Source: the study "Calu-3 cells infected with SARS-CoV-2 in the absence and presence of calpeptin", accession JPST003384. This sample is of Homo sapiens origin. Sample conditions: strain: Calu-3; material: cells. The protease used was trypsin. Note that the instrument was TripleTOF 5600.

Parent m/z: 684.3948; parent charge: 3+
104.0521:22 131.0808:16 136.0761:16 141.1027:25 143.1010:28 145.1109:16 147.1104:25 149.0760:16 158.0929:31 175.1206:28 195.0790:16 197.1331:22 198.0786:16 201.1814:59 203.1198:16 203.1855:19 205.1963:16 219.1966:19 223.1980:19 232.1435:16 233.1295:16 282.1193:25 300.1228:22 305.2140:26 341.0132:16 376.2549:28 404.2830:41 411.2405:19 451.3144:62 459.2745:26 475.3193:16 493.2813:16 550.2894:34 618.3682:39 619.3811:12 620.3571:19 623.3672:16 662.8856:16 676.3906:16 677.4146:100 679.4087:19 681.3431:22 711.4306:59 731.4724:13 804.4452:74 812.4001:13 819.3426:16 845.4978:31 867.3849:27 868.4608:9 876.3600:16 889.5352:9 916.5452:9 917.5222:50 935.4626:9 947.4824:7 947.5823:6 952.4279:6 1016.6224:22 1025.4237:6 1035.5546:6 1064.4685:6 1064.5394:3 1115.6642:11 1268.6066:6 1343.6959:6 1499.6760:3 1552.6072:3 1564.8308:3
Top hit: (+304.21)-VSQGQLVVMQPEK(+304.21) [very strong]
Chemical formula: C76[13C]14H155N23[15N]2O26S
Calculated monoisotopic mass: 2050.1706 Da
Error: -3.9 ppm
Matched intensity: 30%
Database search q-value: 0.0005
Species: Homo sapiens
Measured neutral mass: 2050.163 Da
Residues the ladder does not order: S2-Q3, M9-Q10, P11-E12
Fragment annotation:
immonium M 104.0521
tag ion 305.2140
b1 404.2830
y1 451.3144
b3 619.3811
b4 676.3906
y3 677.4146
b5 804.4452
a6 889.5352
b6 917.5222
b7 1016.6224
b8 1115.6642